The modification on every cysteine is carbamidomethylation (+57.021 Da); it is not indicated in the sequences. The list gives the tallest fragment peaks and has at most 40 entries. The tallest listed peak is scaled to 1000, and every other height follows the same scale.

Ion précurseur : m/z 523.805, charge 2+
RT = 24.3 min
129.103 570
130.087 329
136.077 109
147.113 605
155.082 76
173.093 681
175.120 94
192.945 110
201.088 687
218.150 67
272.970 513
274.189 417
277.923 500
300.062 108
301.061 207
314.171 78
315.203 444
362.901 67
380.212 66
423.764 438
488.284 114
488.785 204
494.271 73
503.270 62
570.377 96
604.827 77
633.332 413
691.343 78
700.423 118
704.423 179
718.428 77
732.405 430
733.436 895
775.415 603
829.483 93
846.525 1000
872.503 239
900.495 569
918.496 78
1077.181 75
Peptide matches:
1) AELYRVPAK [very strong]
Molecular formula: C48H79N13O13 | Calculated monoisotopic mass: 1045.5920 Da | Bond coverage: 8 of 8 | Protein: Tetratricopeptide repeat protein 4 (TTC4, O95801) | Position in protein: 335-343 | Species: Homo sapiens | Order taken from the database: none
Peaks accounted for: [(147.113, "y1"), (218.150, "y2"), (315.203, "y3"), (570.377, "y5"), (733.436, "y6"), (846.525, "y7"), (423.764, "y7^2"), (488.284, "y8^2"), (201.088, "b2"), (314.171, "b3"), (633.332, "b5"), (732.405, "b6"), (900.495, "b8"), (129.103, "y1-18"), (130.087, "y1-17"), (173.093, "a2"), (872.503, "a8"), (136.077, "immonium Y")]

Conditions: Biological source: Homo sapiens. Cleavage enzyme: trypsin. Fragmentation mode: HCD.